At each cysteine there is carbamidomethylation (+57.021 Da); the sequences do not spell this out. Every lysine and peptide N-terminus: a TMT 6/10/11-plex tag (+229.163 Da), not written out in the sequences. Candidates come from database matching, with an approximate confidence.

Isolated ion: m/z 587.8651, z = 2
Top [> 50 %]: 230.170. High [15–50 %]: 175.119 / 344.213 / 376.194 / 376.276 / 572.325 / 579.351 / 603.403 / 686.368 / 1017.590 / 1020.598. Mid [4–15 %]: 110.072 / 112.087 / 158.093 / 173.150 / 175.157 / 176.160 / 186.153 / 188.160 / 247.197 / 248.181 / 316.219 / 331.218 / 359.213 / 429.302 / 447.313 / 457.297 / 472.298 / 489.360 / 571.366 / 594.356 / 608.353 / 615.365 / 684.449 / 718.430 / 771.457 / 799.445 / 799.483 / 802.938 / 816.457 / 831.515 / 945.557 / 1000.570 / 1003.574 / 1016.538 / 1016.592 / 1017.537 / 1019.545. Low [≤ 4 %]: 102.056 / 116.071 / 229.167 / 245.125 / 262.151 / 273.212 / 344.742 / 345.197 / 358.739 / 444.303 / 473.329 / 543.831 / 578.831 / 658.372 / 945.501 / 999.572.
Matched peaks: 376.28 = y1 +K; 489.36 = y2 +L; 603.40 = y4 +GG; 718.43 = y5 +D; 831.52 = y6 +L; 344.21 = b1 +N; 457.30 = b2 +L; 572.33 = b3 +D; 686.37 = b5 +GG; 799.45 = b6 +L; 316.22 = a1; 429.30 = a2; 658.37 = a5; 771.46 = a6; 579.35 = precursor-NH3^2; 230.17 = whole tag
Leading candidate: NLDGGLK (weak, 50%) or NLGDGLK (very weak, 25%)

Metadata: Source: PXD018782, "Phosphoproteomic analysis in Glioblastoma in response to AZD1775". The sample derives from Homo sapiens. Cleavage enzyme: trypsin. Dissociation method: HCD.